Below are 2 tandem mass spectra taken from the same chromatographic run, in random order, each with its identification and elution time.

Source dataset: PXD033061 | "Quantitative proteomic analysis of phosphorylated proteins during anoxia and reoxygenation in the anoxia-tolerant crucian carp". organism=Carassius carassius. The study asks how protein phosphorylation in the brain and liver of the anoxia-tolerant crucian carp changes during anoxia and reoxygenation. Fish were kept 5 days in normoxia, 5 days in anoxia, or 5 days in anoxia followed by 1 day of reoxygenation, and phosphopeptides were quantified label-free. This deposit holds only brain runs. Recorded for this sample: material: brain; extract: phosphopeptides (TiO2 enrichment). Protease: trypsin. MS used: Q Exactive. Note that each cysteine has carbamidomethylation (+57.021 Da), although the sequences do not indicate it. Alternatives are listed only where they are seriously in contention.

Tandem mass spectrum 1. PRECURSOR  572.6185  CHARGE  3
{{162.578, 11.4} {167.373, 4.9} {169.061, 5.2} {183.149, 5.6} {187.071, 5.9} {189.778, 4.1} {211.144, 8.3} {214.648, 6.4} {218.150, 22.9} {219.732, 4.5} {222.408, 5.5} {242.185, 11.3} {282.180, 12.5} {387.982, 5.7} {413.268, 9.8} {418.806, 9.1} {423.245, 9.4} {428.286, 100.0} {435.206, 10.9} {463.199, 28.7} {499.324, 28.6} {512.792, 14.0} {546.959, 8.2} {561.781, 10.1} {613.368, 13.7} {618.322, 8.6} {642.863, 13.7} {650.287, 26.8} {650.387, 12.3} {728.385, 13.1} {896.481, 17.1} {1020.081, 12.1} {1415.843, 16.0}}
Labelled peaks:
mz,ion
218.150,y2
428.286,y4
214.648,y4²⁺
499.324,y5
613.368,y6
561.781,y10²⁺
618.322,y11²⁺
187.071,b2
896.481,y9-H3PO4
512.792,y10-H3PO4²⁺
642.863,y12-H3PO4²⁺
169.061,b2-H2O
463.199,b4-H2O
183.149,internal-PL-CO
211.144,internal-PL
242.185,internal-LK
282.180,internal-APL
Peptide: EGFFLKS[Phospho]VDNAPLAK
ID confidence: almost certain, 99%
RT: 102.9 min

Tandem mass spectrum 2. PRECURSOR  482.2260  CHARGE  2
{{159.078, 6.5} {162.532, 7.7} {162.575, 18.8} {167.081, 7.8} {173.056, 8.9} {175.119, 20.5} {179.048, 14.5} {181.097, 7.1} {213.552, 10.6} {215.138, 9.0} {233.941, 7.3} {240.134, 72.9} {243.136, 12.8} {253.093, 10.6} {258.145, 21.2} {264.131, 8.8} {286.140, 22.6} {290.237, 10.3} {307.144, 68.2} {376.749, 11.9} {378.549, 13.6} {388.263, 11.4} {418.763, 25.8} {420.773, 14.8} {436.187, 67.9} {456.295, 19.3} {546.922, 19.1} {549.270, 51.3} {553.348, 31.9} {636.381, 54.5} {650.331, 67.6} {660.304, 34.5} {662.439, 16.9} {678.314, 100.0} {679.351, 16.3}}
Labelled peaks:
mz,ion
179.048,y1
307.144,y2
436.187,y3
549.270,y4
678.314,y5
173.056,b2
286.140,b3
660.304,y5-H2O
258.145,a3
215.138,internal-LE-CO
243.136,internal-LE
Peptide: DGLEIEKC
ID confidence: almost certain, 99%
RT: 40.7 min